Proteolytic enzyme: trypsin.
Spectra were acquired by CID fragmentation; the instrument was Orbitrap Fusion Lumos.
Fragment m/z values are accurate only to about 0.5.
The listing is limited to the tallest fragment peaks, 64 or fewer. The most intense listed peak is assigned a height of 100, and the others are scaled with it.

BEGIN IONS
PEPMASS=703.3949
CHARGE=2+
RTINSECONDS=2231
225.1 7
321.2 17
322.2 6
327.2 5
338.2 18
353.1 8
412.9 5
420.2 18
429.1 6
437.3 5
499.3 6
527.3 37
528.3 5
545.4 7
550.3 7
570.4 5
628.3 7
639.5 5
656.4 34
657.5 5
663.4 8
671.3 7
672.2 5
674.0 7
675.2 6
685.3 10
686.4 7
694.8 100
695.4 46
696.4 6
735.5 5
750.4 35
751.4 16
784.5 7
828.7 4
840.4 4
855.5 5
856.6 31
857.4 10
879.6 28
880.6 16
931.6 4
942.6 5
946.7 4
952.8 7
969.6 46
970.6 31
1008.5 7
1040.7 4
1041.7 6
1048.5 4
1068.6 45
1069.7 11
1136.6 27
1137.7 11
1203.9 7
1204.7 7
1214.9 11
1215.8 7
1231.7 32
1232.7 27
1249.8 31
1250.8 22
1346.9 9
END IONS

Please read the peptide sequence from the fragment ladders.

Taking the precursor at m/z 703.3949 with its charge of 2+, we get a neutral mass of 1404.775 Da.

Series: y; read from: C-terminus; start: water plus a proton (19.018):
y2 338.2: +319.2 = a gap (could be R + Y, in either order)
y3 437.3: +99.1 = V
y4 550.3: +113.0 = L/I
y5 663.4: +113.1 = L/I
y6 750.4: +87.0 = S
y7 879.6: +129.2 = E
y8 1008.5: +128.9 = E
y? 1136.6: +128.1 = a gap (could be K/Q, or A + G, in either order)
y? 1249.8: +113.2 = L/I
Difference between MH+ and the last y ion: 156.0 = R

b series from the N-terminal end, starting value H+ (1.007):
b? 327.2: +326.2 = possibly Y + Y
b? 527.3: +200.1 = a gap (could be A + E, or L/I + S, or T + V, in either order)
b? 656.4: +129.1 = E
b? 856.6: +200.2 = a gap (could be A + E, or L/I + S, or T + V, in either order)
b? 969.6: +113.0 = L/I
b? 1068.6: +99.0 = V
b? 1231.7: +163.1 = Y
Whole peptide (MH+, less water) minus the last b ion: 156.1 = R

Across the two ladders, b 327.2 to the complement of y 1136.6: 57.0 = G
Across the two ladders, b 327.2 to the complement of y 1008.5: 71.1 = A

With a calculated mass of 1404.773 Da, RLGAEESIIVYR is the matched peptide. Note that the steps do not separate L from I.

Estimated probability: 99%
Matched peaks:
694.8	precursor-H2O(2+)
969.6	b9
1068.6	b10
527.3	b5
750.4	y6
656.4	b6
1231.7	b11
970.6	b9 isotope
1249.8	y11
856.6	b8
879.6	y7
1136.6	y10
1250.8	y11 isotope
338.2	y2
321.2	y2-NH3
880.6	y7 isotope
751.4	y6 isotope
1137.7	y10 isotope
1069.7	b10 isotope
857.4	b8 isotope
663.4	y5
550.3	y4
628.3	a6
1008.5	y8
499.3	a5
639.5	b6-NH3
528.3	b5 isotope
327.2	b3
657.5	b6 isotope
437.3	y3
1040.7	a10